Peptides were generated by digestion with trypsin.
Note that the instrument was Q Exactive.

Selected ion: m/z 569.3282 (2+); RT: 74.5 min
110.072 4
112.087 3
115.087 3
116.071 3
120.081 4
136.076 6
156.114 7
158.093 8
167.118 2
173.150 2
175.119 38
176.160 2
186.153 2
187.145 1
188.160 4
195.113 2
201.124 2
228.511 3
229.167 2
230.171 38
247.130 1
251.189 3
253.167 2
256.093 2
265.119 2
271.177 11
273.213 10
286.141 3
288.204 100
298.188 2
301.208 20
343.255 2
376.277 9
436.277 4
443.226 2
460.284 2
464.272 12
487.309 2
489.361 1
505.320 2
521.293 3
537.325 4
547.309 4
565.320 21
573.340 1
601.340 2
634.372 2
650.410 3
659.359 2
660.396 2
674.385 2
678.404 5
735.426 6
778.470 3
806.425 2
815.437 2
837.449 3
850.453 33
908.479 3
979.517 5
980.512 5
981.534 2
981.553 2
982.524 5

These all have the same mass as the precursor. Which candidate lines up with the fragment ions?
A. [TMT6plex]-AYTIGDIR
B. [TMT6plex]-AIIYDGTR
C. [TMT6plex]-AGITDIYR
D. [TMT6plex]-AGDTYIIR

A
Matching the b and y ions to the spectrum gives 11 for A, 3 for B, 3 for C and 5 for D.

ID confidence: 99%
Fragment matches:
| m/z | ion |
|---|---|
| 112.087 | R-NH3 immonium |
| 136.076 | Y immonium |
| 158.093 | y1-NH3+ |
| 175.119 | y1+ |
| 230.171 | cleaved tag |
| 265.119 | int. YT |
| 271.177 | y2-NH3+ |
| 273.213 | a1+ |
| 286.141 | int. IGD |
| 288.204 | y2+ |
| 301.208 | b1+ |
| 436.277 | a2+ |
| 443.226 | y4-NH3+ |
| 464.272 | b2+ |
| 537.325 | a3+ |
| 547.309 | b3-H2O+ |
| 565.320 | b3+ |
| 573.340 | y5+ |
| 650.410 | a4+ |
| 660.396 | b4-H2O+ |
| 674.385 | y6+ |
| 678.404 | b4+ |
| 735.426 | b5+ |
| 837.449 | y7+ |
| 850.453 | b6+ |